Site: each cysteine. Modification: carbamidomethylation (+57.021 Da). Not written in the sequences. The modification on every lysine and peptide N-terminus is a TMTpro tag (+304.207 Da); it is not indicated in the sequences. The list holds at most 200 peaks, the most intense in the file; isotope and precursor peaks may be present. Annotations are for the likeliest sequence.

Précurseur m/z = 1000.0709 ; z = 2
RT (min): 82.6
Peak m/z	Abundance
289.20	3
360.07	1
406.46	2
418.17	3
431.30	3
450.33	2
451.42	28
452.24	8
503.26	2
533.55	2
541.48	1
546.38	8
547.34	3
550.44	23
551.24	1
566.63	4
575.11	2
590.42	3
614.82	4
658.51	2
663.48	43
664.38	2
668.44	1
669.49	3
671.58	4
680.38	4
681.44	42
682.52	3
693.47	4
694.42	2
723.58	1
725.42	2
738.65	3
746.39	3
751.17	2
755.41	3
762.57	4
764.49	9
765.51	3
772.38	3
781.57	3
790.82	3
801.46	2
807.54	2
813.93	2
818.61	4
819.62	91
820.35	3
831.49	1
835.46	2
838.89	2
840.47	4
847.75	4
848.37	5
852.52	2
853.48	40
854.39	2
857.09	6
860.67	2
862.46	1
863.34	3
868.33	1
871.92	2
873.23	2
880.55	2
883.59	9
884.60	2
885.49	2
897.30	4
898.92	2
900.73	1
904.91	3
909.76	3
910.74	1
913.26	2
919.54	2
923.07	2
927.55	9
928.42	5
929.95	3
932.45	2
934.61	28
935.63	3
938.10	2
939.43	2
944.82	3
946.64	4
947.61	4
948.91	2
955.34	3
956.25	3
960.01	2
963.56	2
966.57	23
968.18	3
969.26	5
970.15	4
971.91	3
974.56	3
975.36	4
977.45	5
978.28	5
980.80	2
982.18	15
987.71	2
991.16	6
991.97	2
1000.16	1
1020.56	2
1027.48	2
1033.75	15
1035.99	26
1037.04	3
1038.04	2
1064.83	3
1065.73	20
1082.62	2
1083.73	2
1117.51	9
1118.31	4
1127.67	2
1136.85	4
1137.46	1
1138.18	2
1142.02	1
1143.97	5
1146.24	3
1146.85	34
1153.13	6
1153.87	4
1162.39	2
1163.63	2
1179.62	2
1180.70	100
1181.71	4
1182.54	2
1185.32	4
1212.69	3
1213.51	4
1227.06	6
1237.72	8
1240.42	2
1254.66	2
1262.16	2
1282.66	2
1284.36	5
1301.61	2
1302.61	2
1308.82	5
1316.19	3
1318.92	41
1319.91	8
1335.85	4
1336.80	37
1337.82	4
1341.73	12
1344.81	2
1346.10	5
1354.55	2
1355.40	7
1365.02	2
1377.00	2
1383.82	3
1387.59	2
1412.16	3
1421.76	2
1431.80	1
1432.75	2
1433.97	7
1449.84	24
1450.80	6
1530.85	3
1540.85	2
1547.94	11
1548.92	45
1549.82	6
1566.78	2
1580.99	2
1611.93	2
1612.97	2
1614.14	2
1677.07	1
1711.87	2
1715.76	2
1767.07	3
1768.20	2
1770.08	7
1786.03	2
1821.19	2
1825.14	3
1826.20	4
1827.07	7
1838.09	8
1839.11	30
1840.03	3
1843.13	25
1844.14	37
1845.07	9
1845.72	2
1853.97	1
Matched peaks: y1 +K 451.42, y2 +V 550.44, y3 +I 663.48, y4 +V 762.57, y5 +G 819.62, y6 +D 934.61, y7 +V 1033.75, y8 +I 1146.85, y10 +GD 1318.92, y11 +D 1433.97, y12 +N 1547.94, b3 +FND 681.44, b5 +GD 853.48, b6 +I 966.57, b7 +V 1065.73, b8 +D 1180.70, b9 +G 1237.72, b10 +V 1336.80, b11 +I 1449.84, b12 +V 1548.92, b5-H2O 835.46, b11-NH3 1432.75, y1 iso1 452.24, b3 iso1 682.52, b5 iso1 854.39, y6 iso1 935.63, b8 iso1 1181.71, y10 iso1 1319.91, b10 iso1 1337.82, b11 iso1 1450.80, b12 iso1 1549.82
Best match: FNDGDIVDGVIVK (near certain, 99%)
Modifications: only the fixed ones | Chemical formula: C78[13C]14H149N17[15N]4O27 | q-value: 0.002

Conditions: Sample organism: Streptomyces venezuelae. Sample conditions: strain: NRRL B-65442; material: mycelium from agar colonies; time: 5 days; mixed channels: wild type and mtrA deletion, each on MYM agar and R2YE agar; genome: NZ_CP018074.1. Proteolytic enzyme: trypsin. The measurements used Orbitrap Eclipse as the mass spectrometer and CID for fragmentation. Fragment tolerance: 0.5 m/z.